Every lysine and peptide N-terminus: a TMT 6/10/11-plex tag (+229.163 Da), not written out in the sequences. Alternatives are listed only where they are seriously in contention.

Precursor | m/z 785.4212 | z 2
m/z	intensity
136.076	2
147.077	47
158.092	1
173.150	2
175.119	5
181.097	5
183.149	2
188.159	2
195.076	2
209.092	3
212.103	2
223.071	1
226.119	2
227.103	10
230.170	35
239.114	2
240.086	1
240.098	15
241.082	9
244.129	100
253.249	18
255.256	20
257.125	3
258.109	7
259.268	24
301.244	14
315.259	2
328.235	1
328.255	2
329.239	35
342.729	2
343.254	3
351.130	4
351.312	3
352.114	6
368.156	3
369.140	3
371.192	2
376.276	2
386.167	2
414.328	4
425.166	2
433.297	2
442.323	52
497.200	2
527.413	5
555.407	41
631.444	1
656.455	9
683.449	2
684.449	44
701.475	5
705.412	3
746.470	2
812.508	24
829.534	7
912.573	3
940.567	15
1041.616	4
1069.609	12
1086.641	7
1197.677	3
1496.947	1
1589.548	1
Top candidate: VLLEQQEQEPQ (confidence 99%)
Modifications: only the fixed ones
Elemental formula: C65[13C]4H113N16[15N]O24
Error: +1.9 ppm
Share of listed intensity explained: 75%
Bond coverage: 10 of 10
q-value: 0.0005
Neutral mass: 1568.828 Da
Specificity: one end was not made by the enzyme
Order taken from the database: none
Assigned peaks: 244.129 [y2] | 442.323 [b2] | 147.077 [y1] | 684.449 [b4] | 555.407 [b3] | 329.239 [b1] | 230.170 [whole tag] | 812.508 [b5] | 940.567 [b6] | 240.098 [internal-EQ-H2O] | 301.244 [a1] | 1069.609 [b7] | 227.103 [y2-NH3] | 656.455 [a4] | 258.109 [internal-EQ] | 527.413 [a3] | 1041.616 [a7] | 414.328 [a2] | 912.573 [a6] | 368.156 [internal-EQQ-H2O] | 1197.677 [b8] | 257.125 [internal-QQ] | 226.119 [y2-H2O] | 386.167 [internal-EQQ] | 371.192 [internal-LEQ]

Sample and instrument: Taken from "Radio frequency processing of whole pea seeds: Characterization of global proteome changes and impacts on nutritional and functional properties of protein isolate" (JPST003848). Derived from Lathyrus oleraceus subsp. oleraceus. Yellow pea seeds were treated with radio frequency processing and the protein isolate was analysed by TMT-labelled global proteomics. Runs are fractions of two TMT plexes; the mixed conditions are labelled within each run. Proteins were subjected to digestion with trypsin. Instrument for these spectra: Q Exactive.